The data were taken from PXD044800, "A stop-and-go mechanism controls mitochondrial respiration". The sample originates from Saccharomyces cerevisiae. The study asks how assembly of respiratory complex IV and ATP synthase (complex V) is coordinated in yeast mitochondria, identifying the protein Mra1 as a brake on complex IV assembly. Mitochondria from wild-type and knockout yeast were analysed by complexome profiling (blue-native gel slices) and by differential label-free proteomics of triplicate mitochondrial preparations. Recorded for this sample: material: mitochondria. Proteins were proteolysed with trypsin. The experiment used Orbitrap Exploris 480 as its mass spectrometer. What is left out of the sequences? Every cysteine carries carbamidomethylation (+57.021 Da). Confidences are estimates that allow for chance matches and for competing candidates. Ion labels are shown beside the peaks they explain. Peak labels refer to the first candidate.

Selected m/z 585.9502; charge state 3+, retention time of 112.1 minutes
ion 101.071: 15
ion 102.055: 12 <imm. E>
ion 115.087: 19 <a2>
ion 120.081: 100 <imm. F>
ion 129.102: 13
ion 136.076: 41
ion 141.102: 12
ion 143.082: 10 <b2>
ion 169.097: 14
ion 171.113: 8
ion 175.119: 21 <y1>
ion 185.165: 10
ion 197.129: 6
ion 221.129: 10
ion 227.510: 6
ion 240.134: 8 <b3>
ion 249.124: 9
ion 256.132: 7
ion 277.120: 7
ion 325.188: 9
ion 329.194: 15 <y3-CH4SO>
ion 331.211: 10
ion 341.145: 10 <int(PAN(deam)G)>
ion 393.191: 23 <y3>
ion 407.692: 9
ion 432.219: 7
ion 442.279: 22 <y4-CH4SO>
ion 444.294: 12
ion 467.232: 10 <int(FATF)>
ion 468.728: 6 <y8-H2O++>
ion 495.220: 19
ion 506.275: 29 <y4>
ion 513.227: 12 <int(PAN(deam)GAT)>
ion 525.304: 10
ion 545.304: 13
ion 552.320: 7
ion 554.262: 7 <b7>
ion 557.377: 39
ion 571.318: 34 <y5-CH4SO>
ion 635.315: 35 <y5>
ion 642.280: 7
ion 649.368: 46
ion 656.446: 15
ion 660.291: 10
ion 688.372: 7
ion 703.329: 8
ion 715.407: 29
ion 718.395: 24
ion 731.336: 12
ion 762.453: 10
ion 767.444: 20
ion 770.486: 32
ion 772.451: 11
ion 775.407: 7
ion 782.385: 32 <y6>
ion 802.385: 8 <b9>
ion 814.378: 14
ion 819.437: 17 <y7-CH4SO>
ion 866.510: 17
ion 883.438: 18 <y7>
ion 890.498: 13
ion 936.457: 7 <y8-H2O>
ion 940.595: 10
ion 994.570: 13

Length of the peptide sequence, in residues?
Its length is 17 residues.

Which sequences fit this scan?
AAPAN(deam)GATFATFELAM(ox)R
Probability correct: 0.90
Also possible: none in contention

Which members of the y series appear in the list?
y1, y3, y4, y5, y6 and y7.

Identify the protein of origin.
Mitochondrial glycine transporter YMC1 (YMC1, P32331), residues 288 to 304.

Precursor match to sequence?
The error is -0.6 ppm, given a calculated m/z of 585.9505.

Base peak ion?
The signal at m/z 120.081 is annotated imm. F: the immonium ion of phenylalanine.